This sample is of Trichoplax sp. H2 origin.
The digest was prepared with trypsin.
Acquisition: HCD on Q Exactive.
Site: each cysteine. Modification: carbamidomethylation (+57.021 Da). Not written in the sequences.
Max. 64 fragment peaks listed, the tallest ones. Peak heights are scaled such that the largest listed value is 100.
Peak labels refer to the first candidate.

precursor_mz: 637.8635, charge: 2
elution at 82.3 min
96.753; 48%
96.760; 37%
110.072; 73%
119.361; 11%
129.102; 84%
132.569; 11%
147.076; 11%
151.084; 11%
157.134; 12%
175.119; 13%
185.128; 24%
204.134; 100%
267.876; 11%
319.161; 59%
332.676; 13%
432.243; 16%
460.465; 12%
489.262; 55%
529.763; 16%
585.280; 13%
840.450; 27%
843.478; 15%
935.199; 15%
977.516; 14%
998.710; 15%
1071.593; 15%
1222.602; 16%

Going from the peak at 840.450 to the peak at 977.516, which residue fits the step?
The gap equals 137.066 and corresponds to histidine (H), which has a residue mass of 137.059.

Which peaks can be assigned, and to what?
110.07: immonium H, 129.10: y_1-H2O, 157.13: a_2, 185.13: b_2, 204.13: y_2, 319.16: y_3, 432.24: y_4, 489.26: y_9(2+), 840.45: y_8, 843.48: b_8, 977.52: y_9, 1071.59: b_10

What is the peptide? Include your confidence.
ALLHATHVIDGK
How sure: high